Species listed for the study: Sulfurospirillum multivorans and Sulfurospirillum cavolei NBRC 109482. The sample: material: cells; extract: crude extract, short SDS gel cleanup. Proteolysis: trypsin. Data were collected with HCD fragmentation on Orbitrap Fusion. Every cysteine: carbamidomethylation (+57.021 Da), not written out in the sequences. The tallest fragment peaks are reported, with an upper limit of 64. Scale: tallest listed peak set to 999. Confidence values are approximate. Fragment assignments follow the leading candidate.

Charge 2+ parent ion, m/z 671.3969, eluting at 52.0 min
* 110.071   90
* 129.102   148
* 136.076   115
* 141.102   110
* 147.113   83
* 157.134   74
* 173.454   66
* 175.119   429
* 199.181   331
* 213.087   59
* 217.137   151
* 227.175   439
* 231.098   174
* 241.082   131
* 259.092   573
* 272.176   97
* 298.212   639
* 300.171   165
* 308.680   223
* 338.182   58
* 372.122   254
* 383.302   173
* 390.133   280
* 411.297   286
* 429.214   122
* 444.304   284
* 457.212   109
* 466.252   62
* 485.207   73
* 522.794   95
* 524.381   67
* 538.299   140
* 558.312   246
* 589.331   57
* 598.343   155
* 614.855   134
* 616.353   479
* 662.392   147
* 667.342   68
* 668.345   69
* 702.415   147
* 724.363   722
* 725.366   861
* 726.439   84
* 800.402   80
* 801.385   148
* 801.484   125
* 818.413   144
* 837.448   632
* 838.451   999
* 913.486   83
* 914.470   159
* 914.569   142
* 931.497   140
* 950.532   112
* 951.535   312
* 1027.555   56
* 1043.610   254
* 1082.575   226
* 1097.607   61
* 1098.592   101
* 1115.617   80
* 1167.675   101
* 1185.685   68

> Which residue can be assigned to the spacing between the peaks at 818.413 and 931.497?
A difference of 113.084 is observed; it matches leucine or isoleucine (L/I), residue mass 113.084.

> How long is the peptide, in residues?
Peptide length = 12 residues.

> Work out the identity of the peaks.
175.119: y1
199.181: a2
227.175: b2
298.212: b3
383.302: a4
411.297: b4
444.304: y3
466.252: y8++
522.794: y9++
524.381: b5
558.312: y10++
598.343: y5-H2O
614.855: y11++
616.353: y5
662.392: precursor-H2O++
726.439: b7
800.402: y7-H2O
801.385: y7-NH3
818.413: y7
913.486: y8-H2O
914.470: y8-NH3
931.497: y8
1027.555: y9-NH3
1097.607: y10-H2O
1098.592: y10-NH3
1115.617: y10
1167.675: b11

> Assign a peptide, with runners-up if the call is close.
LLAILSDGDLRR
Chance of being right: 99%
Likely interfering peptide: LWELVIEANKK (2+, m/z 671.89): y1 147.113, b2 300.171, b3 429.214, y5 589.331, y6 702.415, y7 801.484, y8 914.569, y9 1043.610